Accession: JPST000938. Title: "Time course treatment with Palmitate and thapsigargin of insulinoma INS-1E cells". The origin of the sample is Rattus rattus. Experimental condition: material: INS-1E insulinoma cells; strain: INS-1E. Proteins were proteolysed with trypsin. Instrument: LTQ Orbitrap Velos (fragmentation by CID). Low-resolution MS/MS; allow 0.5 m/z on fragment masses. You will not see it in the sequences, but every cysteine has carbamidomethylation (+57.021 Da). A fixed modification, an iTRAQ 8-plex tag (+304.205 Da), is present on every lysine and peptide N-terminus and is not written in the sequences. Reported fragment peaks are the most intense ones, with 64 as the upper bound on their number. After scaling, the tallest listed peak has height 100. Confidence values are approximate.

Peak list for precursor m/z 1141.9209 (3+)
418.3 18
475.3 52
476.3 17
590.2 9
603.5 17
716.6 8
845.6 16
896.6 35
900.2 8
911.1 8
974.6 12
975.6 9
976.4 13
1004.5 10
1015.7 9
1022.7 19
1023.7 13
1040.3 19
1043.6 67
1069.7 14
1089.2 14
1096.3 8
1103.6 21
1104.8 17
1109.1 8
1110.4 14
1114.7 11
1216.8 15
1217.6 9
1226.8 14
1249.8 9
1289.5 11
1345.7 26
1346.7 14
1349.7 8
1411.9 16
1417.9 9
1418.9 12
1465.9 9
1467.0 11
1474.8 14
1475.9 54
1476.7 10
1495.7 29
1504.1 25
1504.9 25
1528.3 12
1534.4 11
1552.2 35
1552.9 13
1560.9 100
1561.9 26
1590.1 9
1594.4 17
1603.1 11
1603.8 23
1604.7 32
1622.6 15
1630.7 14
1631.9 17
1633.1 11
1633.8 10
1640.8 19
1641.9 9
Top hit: LGQLEEELEEEQNNSELLKDHYR [very high, 99%]
Modified residues: only the fixed ones | Molecular formula: C133[13C]14H235N39[15N]2O52 | Monoisotopic mass: 3422.7415 Da | Precursor mass error: -0.2 ppm | Matched intensity: 39% | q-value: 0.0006 | From protein: Myosin heavy chain 14 (Myh14, A0A8I6A9A3) | Location: 1800-1822 | Measured neutral mass: 3422.741 Da
Ions assigned: 475.3 = y3; 590.2 = y4; 1022.7 = y5; 911.1 = y12++; 1040.3 = y14++; 1504.1 = y22++; 418.3 = b1; 603.5 = b3; 716.6 = b4; 845.6 = b5; 974.6 = b6; 1103.6 = b7; 1345.7 = b9; 1474.8 = b10; 1603.8 = b11; 1417.9 = b19++; 1560.9 = y10-H2O; 1216.8 = b8 or y17-H2O++; 476.3 = y3 isotope; 1023.7 = y5 isotope; 1346.7 = b9 isotope